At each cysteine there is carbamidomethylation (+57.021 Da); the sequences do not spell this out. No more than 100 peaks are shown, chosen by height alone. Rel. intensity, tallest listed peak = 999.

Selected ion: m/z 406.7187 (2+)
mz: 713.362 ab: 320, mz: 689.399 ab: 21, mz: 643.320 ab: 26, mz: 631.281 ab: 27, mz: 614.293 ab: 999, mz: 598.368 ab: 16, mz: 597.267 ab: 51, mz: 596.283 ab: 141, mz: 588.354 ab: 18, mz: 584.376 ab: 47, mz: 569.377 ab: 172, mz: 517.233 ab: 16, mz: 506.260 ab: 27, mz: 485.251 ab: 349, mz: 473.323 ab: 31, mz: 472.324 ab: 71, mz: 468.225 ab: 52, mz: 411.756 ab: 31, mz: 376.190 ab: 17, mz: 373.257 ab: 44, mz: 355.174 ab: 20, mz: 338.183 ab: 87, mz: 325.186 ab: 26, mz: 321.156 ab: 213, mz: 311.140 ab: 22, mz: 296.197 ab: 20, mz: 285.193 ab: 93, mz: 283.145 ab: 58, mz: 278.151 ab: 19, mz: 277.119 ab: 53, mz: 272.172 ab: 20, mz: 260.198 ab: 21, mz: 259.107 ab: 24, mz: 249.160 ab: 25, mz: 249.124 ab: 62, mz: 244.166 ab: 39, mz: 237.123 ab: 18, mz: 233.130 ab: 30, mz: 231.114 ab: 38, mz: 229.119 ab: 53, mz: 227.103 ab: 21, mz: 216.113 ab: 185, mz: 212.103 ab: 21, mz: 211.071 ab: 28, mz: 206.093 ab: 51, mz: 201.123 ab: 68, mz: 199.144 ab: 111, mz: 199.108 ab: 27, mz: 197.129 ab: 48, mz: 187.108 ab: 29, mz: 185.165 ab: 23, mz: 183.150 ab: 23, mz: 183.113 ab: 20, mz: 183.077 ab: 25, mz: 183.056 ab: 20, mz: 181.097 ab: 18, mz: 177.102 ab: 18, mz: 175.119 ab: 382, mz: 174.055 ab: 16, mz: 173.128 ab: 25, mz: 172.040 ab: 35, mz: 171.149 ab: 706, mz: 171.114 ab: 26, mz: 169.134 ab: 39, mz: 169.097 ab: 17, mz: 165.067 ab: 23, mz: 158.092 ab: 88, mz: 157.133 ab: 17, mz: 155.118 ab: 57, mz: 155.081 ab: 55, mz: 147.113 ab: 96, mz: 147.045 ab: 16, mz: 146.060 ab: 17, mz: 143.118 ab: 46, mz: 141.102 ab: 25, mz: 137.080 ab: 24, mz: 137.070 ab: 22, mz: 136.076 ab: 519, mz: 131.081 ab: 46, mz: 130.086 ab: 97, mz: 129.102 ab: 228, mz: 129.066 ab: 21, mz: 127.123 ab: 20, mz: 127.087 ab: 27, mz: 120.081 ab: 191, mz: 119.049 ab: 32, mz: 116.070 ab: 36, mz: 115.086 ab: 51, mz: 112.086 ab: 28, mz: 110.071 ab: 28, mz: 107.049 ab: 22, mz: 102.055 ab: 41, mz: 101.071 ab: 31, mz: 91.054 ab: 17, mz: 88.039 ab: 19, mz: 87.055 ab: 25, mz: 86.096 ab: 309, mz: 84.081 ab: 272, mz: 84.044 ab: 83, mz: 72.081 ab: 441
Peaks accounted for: none made
Assignment: unidentified
Measured neutral mass: 811.423 Da

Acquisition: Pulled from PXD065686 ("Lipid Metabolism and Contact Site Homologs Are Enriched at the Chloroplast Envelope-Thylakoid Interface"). Organism: Lathyrus oleraceus. Experimental condition: material: chloroplast membrane fraction; extract: sucrose gradient membrane fraction, in-gel tryptic digest. Cleavage enzyme: trypsin. What were the spectra measured on? Orbitrap Eclipse.